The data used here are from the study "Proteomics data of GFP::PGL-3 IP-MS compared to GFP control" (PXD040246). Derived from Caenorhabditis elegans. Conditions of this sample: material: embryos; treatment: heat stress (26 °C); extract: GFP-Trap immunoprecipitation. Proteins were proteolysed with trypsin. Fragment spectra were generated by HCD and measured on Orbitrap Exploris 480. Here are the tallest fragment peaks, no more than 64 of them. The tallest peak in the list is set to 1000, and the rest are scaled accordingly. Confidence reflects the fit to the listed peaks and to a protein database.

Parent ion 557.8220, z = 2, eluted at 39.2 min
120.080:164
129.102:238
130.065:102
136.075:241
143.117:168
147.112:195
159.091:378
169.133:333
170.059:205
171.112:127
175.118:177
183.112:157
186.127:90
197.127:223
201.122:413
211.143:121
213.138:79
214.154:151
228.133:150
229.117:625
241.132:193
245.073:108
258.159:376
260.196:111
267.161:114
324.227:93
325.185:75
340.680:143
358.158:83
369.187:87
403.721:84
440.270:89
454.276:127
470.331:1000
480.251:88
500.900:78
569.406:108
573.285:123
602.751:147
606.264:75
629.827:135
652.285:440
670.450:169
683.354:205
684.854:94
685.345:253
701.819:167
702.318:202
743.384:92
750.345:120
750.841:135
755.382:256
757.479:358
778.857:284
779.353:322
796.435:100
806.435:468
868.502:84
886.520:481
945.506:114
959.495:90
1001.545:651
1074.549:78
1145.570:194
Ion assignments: y1 +K = 147.112, y2 +L = 260.196, y4 +PL = 470.331, y6 +TV = 670.450, y7 +S = 757.479, y8 +E = 886.520, y9 +D = 1001.545, b2 +ID = 229.117, b3 +E = 358.158, y1-H2O = 129.102, y8-H2O = 868.502, a2 = 201.122, internal PLL = 324.227
Likeliest peptide: IDESTVPLLK (very strong, 99%)
Mods: none; Chemical formula: C50H87N11O17; Theoretical neutral mass: 1113.6281 Da; Precursor error: +1.2 ppm; Intensity explained: 34%; Cleavages seen: 7 of 9; Taxon: Caenorhabditis elegans